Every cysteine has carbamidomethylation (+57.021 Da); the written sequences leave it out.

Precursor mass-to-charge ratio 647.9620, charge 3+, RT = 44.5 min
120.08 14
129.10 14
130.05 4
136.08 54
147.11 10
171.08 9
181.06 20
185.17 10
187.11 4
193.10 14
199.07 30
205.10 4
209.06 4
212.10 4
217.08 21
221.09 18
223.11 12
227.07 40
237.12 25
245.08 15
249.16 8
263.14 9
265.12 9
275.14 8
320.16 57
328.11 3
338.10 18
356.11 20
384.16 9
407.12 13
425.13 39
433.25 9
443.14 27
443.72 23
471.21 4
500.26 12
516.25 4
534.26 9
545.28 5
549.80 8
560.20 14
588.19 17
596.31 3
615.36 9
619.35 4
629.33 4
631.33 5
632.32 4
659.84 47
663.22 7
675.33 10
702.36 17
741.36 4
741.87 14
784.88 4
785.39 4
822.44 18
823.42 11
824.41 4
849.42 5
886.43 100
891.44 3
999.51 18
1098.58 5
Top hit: EDESYGYVLPNHMM(ox)LK (weak) / EDESYGYVLPNHM(ox)MLK (weak)
Protein match: Exosome complex component 10 (EXOSC10, Q01780)
Position in protein: 524-539
Ions assigned (best match): 147.11 = y1 +K, 675.33 = y5, 886.43 = y7 +PN, 443.72 = y7++, 999.51 = y8 +L, 500.26 = y8++, 1098.58 = y9 +V, 549.80 = y9++, 631.33 = y10++ +Y, 659.84 = y11++ +G, 741.36 = y12++ +Y, 784.88 = y13++ +S, 849.42 = y14++ +E, 245.08 = b2 +ED, 129.10 = y1-H2O, 822.44 = y7-CH4SO, 227.07 = b2-H2O, 356.11 = b3-H2O, 443.14 = b4-H2O, 663.22 = b6-H2O, 217.08 = a2, 193.10 = int(YG-CO), 212.10 = int(PN), 221.09 = int(YG), 263.14 = int(YV), 320.16 = int(GYV), 384.16 = int(YGY), 433.25 = int(GYVL), 136.08 = Imm-Y, 785.39 = y13++ isotope

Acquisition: Material from Homo sapiens was analysed. The digestion used trypsin. Acquired with HCD fragmentation.